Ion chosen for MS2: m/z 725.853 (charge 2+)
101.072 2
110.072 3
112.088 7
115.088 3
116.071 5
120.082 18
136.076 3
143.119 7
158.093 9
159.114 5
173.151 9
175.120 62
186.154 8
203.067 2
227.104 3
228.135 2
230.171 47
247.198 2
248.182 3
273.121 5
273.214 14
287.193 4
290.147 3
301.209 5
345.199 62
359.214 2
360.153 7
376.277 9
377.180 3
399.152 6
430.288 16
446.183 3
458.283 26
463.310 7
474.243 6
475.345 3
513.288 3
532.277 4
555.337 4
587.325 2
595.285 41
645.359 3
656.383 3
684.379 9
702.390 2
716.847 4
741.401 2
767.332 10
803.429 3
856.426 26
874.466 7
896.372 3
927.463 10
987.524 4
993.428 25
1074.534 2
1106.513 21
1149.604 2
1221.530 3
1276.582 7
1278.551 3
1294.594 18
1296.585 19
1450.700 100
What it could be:
- [TMT6plex]-DLPEGDAFSDR [very high]
Modified residues: a TMT 6/10/11-plex tag on the N-terminus | Intensity explained: 75% | Bonds covered: 10 of 10 | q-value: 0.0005 | Source protein: Chaperone protein HtpG (htpG, Q0K8D7) | Location: 592-602 | Taxon: Cupriavidus necator | Residues whose order the peaks leave open: none
Marked peaks:
101.072 2 n/a
110.072 3 n/a
112.088 7 immonium R-NH3
115.088 3 n/a
116.071 5 n/a
120.082 18 immonium F
136.076 3 n/a
143.119 7 n/a
158.093 9 y1-NH3
159.114 5 n/a
173.151 9 n/a
175.120 62 y1
186.154 8 n/a
203.067 2 internal-SD
227.104 3 internal-PE
228.135 2 n/a
230.171 47 whole tag
247.198 2 n/a
248.182 3 n/a
273.121 5 y2-NH3
273.214 14 n/a
287.193 4 n/a
290.147 3 y2
301.209 5 n/a
345.199 62 b1
359.214 2 n/a
360.153 7 y3-NH3
376.277 9 n/a
377.180 3 y3
399.152 6 internal-PEGD
430.288 16 a2
446.183 3 n/a
458.283 26 b2
463.310 7 n/a
474.243 6 n/a
475.345 3 n/a
513.288 3 n/a
532.277 4 n/a
555.337 4 b3
587.325 2 n/a
595.285 41 y5
645.359 3 n/a
656.383 3 a4
684.379 9 b4
702.390 2 n/a
716.847 4 precursor-H2O^2+
741.401 2 b5
767.332 10 y7
803.429 3 n/a
856.426 26 b6
874.466 7 n/a
896.372 3 y8
927.463 10 b7
987.524 4 n/a
993.428 25 y9
1074.534 2 b8
1106.513 21 y10
1149.604 2 n/a
1221.530 3 n/a
1276.582 7 b10
1278.551 3 n/a
1294.594 18 n/a
1296.585 19 n/a
1450.700 100 precursor

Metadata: organism=Cupriavidus necator H16. Sample details: strain: H16; material: cells. Digest: trypsin. Measurements were performed with Q Exactive as the instrument. Fragments with a clear isotope pattern were recalculated as singly charged ions.